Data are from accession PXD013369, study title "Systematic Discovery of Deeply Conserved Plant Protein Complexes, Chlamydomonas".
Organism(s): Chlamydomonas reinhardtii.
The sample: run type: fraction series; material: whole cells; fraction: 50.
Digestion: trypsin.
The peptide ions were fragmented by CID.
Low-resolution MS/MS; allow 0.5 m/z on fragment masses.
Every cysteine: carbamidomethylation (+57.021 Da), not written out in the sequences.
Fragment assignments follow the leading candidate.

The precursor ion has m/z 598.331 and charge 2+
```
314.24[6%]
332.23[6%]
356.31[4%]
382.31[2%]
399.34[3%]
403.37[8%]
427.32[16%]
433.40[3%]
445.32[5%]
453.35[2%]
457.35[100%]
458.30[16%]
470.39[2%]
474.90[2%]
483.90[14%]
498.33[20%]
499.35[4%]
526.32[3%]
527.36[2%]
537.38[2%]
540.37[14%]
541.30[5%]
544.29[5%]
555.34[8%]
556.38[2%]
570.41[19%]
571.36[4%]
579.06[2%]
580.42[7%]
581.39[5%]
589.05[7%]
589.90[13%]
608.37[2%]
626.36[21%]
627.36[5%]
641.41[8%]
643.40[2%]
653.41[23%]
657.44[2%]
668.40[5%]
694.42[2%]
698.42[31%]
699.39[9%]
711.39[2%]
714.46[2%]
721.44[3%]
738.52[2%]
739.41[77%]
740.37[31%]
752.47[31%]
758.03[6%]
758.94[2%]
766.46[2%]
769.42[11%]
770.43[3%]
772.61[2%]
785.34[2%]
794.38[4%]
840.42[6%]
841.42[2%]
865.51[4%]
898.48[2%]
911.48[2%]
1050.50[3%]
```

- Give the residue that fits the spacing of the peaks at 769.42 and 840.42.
  Subtraction gives 71.00, which matches the residue mass of alanine (A) (71.04).

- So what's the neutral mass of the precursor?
  1194.647 Da, the result of (m/z minus 1.00728) times 2.

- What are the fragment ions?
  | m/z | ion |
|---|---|
| 457.35 | y4 |
| 570.41 | y5 +I |
| 641.41 | y6 +A |
| 698.42 | y7 +G |
| 769.42 | y8 +A |
| 840.42 | y9 +A |
| 911.48 | y10 +A |
| 356.31 | b5 |
| 427.32 | b6 +A |
| 498.33 | b7 +A |
| 555.34 | b8 +G |
| 626.36 | b9 +A |
| 739.41 | b10 +I |
| 752.47 | y8-NH3 |
| 608.37 | b9-H2O |
| 721.44 | b10-H2O |
| 399.34 | a6 |
| 865.51 | a12 |
| 458.30 | y4 13C |
| 499.35 | b7 13C |
| 556.38 | b8 13C |
| 571.36 | y5 13C |
| 627.36 | b9 13C |
| 699.39 | y7 13C |
| 740.37 | b10 13C |
| 770.43 | y8 13C |
| 841.42 | y9 13C |

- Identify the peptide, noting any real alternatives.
  AAAAAAAGAIPGQR, 99%

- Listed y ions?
  y4, y5, y6, y7, y8, y9 and y10.

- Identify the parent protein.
  FHA domain-containing protein (CHLRE_03g152450v5, A0A2K3DVT6), residues 120 to 133.